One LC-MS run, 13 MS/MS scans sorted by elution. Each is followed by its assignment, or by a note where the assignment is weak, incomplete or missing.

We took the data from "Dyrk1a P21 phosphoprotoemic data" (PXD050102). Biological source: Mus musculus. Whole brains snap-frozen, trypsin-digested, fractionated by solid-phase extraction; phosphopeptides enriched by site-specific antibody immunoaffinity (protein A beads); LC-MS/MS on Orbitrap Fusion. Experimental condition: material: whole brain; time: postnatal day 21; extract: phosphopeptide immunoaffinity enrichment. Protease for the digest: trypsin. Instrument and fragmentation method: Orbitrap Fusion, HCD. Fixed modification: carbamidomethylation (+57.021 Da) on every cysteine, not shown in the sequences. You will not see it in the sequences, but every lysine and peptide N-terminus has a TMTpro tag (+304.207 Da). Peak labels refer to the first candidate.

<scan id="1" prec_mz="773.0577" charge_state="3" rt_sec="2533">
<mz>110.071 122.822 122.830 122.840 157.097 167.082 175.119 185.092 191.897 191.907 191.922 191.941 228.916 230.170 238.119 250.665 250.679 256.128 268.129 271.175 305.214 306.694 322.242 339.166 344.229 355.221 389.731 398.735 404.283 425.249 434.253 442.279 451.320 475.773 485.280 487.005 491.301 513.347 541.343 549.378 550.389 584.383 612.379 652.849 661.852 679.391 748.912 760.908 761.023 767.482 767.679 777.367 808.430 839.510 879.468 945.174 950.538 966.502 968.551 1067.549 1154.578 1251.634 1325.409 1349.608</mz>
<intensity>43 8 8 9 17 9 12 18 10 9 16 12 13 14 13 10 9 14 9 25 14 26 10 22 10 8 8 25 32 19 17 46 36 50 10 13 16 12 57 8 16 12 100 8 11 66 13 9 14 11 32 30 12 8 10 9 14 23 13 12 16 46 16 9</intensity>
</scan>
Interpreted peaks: 110.071 [imm(H)], 157.097 [int(PS-CO)], 167.082 [int(PS-H2O)], 175.119 [y1], 185.092 [int(PS)], 238.119 [int(APS-H2O)], 256.128 [int(APS)], 271.175 [b2++], 305.214 [intact tag], 306.694 [b3++], 355.221 [b4++], 389.731 [b5-H2O++], 398.735 [b5++], 404.283 [b1], 425.249 [y4-NH3], 434.253 [b6++], 442.279 [y4], 475.773 [b7-H2O++], 513.347 [a2], 541.343 [b2], 584.383 [a3], 612.379 [b3], 661.852 [b11-H2O++], 679.391 [y7-H3PO4], 777.367 [y7], 808.430 [y8-H3PO4], 879.468 [y9-H3PO4], 950.538 [b7-H2O], 966.502 [y10-H3PO4], 968.551 [b7], 1067.549 [y11-H3PO4], 1154.578 [y12-H3PO4], 1251.634 [y13-H3PO4], 1349.608 [y13]
Likeliest peptide: VHAPSATPSTSAQ(deam)PAS(ph)PVAR
Match confidence: 90%
Alternatives: nothing close

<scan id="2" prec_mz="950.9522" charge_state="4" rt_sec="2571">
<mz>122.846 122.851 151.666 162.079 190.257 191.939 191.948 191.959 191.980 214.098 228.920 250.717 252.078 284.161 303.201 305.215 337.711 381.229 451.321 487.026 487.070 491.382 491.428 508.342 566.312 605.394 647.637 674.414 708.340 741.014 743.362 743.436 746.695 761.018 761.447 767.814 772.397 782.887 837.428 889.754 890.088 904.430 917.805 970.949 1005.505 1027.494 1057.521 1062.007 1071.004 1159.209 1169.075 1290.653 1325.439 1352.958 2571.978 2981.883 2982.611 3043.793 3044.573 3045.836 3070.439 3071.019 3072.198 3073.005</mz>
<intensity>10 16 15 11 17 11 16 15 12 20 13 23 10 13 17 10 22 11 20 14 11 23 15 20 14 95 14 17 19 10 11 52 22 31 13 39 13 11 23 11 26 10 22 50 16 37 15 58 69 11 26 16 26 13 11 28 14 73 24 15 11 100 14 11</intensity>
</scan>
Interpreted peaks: 284.161 [int(SPV)], 303.201 [y3++], 305.215 [intact tag], 337.711 [y4-H3PO4++], 381.229 [y5-H3PO4++], 451.321 [y1], 508.342 [y2], 566.312 [b3], 605.394 [y3], 647.637 [b17+++], 674.414 [y4-H3PO4], 746.695 [b20+++], 761.447 [y5-H3PO4], 772.397 [y4], 782.887 [b13++], 837.428 [b6], 889.754 [b24+++], 890.088 [b24+++ iso1], 904.430 [b16-H2O++], 970.949 [b17++], 1027.494 [b18++], 1062.007 [b19-H2O++], 1071.004 [b19++], 1169.075 [b21++], 1290.653 [b11]
Likeliest peptide: SSSPSSPAAVN(deam)HHSSSDISPVSNESTSSS(ph)PGK
Match confidence: 90%
Alternatives: nothing close

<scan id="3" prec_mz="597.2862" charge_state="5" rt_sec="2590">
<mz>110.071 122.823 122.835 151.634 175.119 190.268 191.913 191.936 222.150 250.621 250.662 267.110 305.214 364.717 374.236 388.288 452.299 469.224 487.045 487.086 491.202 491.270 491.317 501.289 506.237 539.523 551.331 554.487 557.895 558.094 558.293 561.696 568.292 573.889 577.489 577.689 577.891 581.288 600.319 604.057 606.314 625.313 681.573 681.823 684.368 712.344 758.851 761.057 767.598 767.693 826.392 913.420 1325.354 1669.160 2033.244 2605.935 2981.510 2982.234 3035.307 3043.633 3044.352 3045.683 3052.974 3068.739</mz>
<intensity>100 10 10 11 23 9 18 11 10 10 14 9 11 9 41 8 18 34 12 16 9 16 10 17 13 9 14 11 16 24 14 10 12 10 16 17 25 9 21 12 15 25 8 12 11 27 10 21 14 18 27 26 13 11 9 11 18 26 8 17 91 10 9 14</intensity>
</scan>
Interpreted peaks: 110.071 [imm(H)], 175.119 [y1], 305.214 [intact tag], 452.299 [b3-H3PO4++], 469.224 [y3], 501.289 [b3++], 506.237 [y13+++], 568.292 [y4], 577.489 [precursor-H3PO4^5], 577.689 [precursor-H3PO4^5 iso1], 577.891 [precursor-H3PO4^5 iso2], 600.319 [b5-H3PO4++], 625.313 [y5], 684.368 [b7-H3PO4++], 712.344 [y6], 758.851 [y13++], 826.392 [y7], 913.420 [y8]
Likeliest peptide: S(ph)PKES(ph)PAHEVTHSNSGVYMR via the M+1 peak
Match confidence: 99%
Alternatives: nothing close

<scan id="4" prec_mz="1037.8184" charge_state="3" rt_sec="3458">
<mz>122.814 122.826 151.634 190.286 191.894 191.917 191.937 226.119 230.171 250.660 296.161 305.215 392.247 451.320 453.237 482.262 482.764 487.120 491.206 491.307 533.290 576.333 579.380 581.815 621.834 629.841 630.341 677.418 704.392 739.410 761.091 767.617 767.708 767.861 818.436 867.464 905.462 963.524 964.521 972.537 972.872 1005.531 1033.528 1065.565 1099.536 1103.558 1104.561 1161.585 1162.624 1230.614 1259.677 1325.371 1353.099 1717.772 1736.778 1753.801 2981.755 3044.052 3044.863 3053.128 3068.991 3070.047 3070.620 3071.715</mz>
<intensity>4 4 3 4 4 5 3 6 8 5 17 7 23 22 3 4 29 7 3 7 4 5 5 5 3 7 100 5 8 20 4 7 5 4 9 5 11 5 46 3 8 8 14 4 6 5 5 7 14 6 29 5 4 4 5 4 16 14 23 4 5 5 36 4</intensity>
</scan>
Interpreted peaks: 226.119 [int(PQ)], 296.161 [int(PPT)], 305.215 [intact tag], 392.247 [b1], 451.320 [y1], 482.764 [y5++], 533.290 [y6++], 576.333 [b3], 579.380 [y2], 581.815 [y7++], 621.834 [y8-NH3++], 630.341 [y8++], 704.392 [b4], 739.410 [y3], 818.436 [b5], 867.464 [y4], 905.462 [b6], 964.521 [y5], 1005.531 [a7], 1033.528 [b7], 1065.565 [y6], 1161.585 [b8], 1162.624 [y7], 1230.614 [b9-H2O], 1259.677 [y8], 1753.801 [b14-H3PO4]
Likeliest peptide: SPSQNSQQSFDSSS(ph)PPTPQCQK via the M+1 peak
Match confidence: 40%
Alternatives: SPSQNSQQS(ph)FDSSSPPTPQCQK via the M+1 peak, 30%; SPSQNSQQSFDS(ph)SSPPTPQCQK via the M+1 peak, 20%; SPSQNSQQSFDSS(ph)SPPTPQCQK via the M+1 peak, 15%
The peaks do not settle the modification site.

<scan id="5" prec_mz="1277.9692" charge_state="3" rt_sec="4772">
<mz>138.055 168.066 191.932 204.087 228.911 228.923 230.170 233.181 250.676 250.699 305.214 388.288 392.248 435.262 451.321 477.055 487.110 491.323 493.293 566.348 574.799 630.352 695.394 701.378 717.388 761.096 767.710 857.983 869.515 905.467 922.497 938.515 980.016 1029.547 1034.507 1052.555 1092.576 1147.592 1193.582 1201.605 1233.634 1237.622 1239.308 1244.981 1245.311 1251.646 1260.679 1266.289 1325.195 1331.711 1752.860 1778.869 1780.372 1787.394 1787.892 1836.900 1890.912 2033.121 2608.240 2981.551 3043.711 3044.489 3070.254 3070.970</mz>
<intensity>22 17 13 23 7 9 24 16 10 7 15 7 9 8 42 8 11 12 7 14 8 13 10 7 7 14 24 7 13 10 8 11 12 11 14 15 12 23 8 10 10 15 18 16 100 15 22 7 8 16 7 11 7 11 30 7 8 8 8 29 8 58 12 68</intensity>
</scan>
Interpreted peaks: 305.214 [intact tag], 392.248 [b1], 451.321 [y1], 493.293 [b2], 566.348 [y2], 630.352 [b3], 695.394 [y3], 717.388 [b4], 857.983 [y10++], 905.467 [b6], 922.497 [y11++], 938.515 [y6], 980.016 [y12++], 1029.547 [y13++], 1034.507 [b7], 1052.555 [y7], 1092.576 [y15-H3PO4++], 1147.592 [b8], 1201.605 [y17-H3PO4++], 1244.981 [precursor-H3PO4+++], 1245.311 [precursor-H3PO4+++ iso1], 1260.679 [b9], 1331.711 [b10]
Likeliest peptide: STHSSTELLASMGS(ph)VDETKENGSVEDK via the M+1 peak
Match confidence: 75%
Alternatives: STHSSTELLAS(ph)MGSVDETKENGSVEDK via the M+1 peak, 20%
The peaks do not settle the modification site.

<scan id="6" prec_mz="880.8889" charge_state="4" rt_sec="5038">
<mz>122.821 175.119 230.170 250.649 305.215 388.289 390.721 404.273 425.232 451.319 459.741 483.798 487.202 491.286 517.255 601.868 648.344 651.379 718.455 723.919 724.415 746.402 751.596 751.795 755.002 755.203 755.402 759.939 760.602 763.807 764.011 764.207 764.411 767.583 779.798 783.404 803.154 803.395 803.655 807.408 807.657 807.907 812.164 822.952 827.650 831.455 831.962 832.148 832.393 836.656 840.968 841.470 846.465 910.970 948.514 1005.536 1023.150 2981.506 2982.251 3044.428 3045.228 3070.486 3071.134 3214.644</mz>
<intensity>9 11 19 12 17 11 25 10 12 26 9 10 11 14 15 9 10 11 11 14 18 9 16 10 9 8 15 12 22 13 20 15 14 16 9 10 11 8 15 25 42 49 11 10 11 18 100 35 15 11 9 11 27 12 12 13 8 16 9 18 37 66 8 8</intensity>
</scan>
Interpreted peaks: 305.215 [intact tag], 390.721 [b4++], 425.232 [b5-H3PO4++], 451.319 [y1], 723.919 [y11++], 724.415 [y11++ iso1], 846.465 [y14++], 948.514 [y16++], 1005.536 [y17++]
Likeliest peptide: RFGDS(ph)S(ph)DS(ph)DNGFSSAGSTPARPTVEK
Match confidence: 90%
Alternatives: nothing close

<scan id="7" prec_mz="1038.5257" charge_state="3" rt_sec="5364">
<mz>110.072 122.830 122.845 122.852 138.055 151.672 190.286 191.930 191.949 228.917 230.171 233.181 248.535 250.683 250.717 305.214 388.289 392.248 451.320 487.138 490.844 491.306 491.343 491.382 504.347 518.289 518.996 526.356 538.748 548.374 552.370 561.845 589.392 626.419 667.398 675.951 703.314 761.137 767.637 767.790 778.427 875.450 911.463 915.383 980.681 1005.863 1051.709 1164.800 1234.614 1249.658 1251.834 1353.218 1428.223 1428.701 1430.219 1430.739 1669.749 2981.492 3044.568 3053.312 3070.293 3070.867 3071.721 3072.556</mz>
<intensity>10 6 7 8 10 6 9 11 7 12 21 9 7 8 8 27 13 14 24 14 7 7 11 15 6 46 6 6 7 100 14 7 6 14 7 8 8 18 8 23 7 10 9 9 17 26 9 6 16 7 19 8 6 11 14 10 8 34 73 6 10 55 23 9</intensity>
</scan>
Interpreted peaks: 305.214 [intact tag], 392.248 [b1], 451.320 [y1], 490.844 [y3++], 518.289 [b3-H3PO4], 526.356 [y4++], 548.374 [y2], 626.419 [y6++], 675.951 [y7++], 915.383 [b6], 980.681 [y3], 1005.863 [precursor-H3PO4+++], 1051.709 [y4], 1164.800 [y5], 1234.614 [b19-H3PO4++], 1249.658 [y18++], 1251.834 [y6]
Likeliest peptide: SGS(ph)PSDN(deam)SGAEEMEVSLAKPK
Match confidence: 85%
Alternatives: nothing close

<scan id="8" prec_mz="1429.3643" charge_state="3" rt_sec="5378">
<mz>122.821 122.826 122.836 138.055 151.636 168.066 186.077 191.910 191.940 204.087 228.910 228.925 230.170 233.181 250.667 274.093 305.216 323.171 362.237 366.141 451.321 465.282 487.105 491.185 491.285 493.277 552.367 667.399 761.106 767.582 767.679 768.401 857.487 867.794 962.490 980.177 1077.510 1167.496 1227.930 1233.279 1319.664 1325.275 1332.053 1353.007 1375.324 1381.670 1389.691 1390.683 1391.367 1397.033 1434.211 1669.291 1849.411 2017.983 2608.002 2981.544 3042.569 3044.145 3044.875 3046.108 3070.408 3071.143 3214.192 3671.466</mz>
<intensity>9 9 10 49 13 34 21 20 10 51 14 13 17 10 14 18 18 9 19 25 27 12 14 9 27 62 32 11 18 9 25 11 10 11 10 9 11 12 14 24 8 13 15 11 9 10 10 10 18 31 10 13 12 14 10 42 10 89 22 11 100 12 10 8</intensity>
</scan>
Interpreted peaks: 305.216 [intact tag], 362.237 [b1], 451.321 [y1], 465.282 [a2], 493.277 [b2], 552.367 [y2], 667.399 [y3], 857.487 [b6], 1381.670 [y20++]
Likeliest peptide: GMPPGLQGQS(ph)VSSGSSEIKSDDEGDENLQDTK via the M+1 peak
Match confidence: 25%
Alternatives: GMPPGLQGQSVS(ph)SGSSEIKSDDEGDENLQDTK via the M+1 peak, 15%
The peaks do not settle the modification site.

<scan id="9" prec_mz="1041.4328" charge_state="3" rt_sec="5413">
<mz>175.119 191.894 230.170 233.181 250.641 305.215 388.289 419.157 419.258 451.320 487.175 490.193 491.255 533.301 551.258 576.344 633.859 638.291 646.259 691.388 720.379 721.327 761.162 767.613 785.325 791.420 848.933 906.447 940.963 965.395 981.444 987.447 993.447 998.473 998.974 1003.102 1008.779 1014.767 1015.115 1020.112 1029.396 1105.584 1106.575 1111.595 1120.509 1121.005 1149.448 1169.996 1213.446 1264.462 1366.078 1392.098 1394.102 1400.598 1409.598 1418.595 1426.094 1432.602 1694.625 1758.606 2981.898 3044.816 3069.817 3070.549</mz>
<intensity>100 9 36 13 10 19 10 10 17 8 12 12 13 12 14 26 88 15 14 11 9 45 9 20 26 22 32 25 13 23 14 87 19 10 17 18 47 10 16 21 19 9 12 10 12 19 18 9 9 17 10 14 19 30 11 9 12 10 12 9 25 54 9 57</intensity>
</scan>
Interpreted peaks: 175.119 [y1], 305.215 [intact tag], 419.258 [b1], 533.301 [b2], 551.258 [y4], 576.344 [b4++], 633.859 [b5++], 638.291 [y5], 691.388 [a3], 721.327 [y6-CH4SO], 785.325 [y6], 791.420 [b7++], 848.933 [b8++], 906.447 [b9++], 940.963 [b10-H3PO4++], 965.395 [y8-CH4SO], 998.473 [b11-H3PO4++], 998.974 [b11-H3PO4++ iso1], 1008.779 [precursor-H3PO4+++], 1020.112 [precursor-CH4SO+++], 1029.396 [y8], 1120.509 [b13-H3PO4++], 1121.005 [b13-H3PO4++ iso1], 1213.446 [y10-H3PO4], 1758.606 [y14-H3PO4]
Likeliest peptide: NNWKDWEDDS(ph)DEDM(ox)SNFDR
Match confidence: 99%
Alternatives: nothing close

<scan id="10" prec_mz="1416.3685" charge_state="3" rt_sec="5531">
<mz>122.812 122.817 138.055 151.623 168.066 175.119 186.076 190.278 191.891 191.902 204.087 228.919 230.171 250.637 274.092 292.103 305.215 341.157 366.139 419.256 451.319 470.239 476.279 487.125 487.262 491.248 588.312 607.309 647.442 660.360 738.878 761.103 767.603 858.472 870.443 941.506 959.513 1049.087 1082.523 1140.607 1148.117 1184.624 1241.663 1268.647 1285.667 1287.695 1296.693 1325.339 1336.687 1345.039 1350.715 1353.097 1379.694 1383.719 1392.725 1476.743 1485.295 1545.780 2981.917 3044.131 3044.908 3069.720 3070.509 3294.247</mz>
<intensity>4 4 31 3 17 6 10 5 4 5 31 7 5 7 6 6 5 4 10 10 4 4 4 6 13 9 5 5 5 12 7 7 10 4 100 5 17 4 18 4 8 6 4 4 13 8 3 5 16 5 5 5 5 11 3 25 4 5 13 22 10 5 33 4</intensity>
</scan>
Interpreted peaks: 175.119 [y1], 305.215 [intact tag], 419.256 [b1], 470.239 [y5-NH3], 476.279 [b2], 487.262 [y5], 588.312 [y6], 607.309 [int(PPTVPD)], 660.360 [b4], 738.878 [y16++], 858.472 [b6], 870.443 [y10], 941.506 [b7-H2O], 959.513 [b7], 1049.087 [b15++], 1082.523 [y12], 1148.117 [b17-H3PO4++], 1184.624 [b9], 1268.647 [b10-NH3], 1285.667 [b10], 1336.687 [b20-H3PO4++], 1379.694 [y15], 1476.743 [y16], 1545.780 [y17-H3PO4]
Likeliest peptide: NGPSPTTPQTPGPQKES(ph)PLS(ph)PPTVPDPGGATPGSAR via the M+1 peak
Match confidence: 99%
Alternatives: nothing close

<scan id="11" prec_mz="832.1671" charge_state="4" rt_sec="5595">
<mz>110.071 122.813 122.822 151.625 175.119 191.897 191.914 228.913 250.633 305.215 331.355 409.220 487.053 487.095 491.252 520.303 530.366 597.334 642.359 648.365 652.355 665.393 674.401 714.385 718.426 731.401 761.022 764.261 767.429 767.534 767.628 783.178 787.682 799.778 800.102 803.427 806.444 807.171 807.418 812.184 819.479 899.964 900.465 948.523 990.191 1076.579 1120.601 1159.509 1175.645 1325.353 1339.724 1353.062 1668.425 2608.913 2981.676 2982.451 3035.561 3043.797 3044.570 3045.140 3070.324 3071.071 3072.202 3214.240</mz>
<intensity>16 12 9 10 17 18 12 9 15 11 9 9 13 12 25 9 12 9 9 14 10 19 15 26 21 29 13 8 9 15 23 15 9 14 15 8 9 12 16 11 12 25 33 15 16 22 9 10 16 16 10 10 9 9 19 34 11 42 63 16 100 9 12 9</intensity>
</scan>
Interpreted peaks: 110.071 [imm(H)], 175.119 [y1], 305.215 [intact tag], 409.220 [y3], 520.303 [b3], 648.365 [b4], 714.385 [b8-H3PO4++], 718.426 [y6], 731.401 [b5-H3PO4], 807.171 [precursor-H3PO4++++], 807.418 [precursor-H3PO4++++ iso1], 819.479 [y7], 899.964 [y15++], 900.465 [y15++ iso1], 948.523 [y8], 1076.579 [y9], 1175.645 [y10]
Likeliest peptide: SGAQT(ph)PKS(ph)PPEHYVQETPLVFSR via the M+2 peak
Match confidence: 98%
Alternatives: nothing close

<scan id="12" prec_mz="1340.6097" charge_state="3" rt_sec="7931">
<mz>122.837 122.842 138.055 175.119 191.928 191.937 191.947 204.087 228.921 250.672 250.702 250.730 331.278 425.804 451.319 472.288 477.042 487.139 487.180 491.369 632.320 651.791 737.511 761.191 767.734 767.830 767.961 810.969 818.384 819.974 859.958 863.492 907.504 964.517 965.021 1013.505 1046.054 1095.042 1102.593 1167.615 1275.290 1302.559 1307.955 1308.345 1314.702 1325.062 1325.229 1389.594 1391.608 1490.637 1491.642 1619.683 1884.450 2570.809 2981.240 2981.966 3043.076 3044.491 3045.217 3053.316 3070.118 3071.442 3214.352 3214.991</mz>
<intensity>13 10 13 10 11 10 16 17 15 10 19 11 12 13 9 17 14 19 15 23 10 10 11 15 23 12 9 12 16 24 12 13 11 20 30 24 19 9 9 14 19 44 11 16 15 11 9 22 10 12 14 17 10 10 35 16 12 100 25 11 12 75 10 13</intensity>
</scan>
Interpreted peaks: no assignments
Likeliest peptide: unidentified

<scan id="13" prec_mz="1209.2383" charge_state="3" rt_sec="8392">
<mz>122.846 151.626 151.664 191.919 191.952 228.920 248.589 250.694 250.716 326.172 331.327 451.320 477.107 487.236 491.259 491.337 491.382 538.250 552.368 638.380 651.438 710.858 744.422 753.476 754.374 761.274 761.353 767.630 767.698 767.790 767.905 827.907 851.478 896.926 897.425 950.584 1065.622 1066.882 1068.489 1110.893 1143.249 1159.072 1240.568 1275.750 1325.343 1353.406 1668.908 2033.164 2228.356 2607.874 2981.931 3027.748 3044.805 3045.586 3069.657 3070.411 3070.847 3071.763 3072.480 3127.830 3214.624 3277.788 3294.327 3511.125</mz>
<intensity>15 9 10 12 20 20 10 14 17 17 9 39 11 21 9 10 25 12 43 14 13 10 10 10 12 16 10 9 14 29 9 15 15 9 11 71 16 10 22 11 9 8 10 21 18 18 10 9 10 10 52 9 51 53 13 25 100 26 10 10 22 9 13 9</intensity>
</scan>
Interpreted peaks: 326.172 [int(DPI)], 451.320 [y1], 538.250 [int(PDPID)], 552.368 [y2], 638.380 [y9++], 651.438 [y3], 710.858 [b9-H3PO4++], 744.422 [y11++], 754.374 [b10-H3PO4++], 827.907 [b11-H3PO4++], 851.478 [b4], 950.584 [y6], 1065.622 [y7], 1275.750 [y9]
Likeliest peptide: RQFDEES(ph)LESFSS(ph)MPDPIDPTTVTK via the M+1 peak
Match confidence: 50%
Alternatives: RQFDEES(ph)LESFS(ph)SMPDPIDPTTVTK via the M+1 peak, 35%
The peaks do not settle the modification site.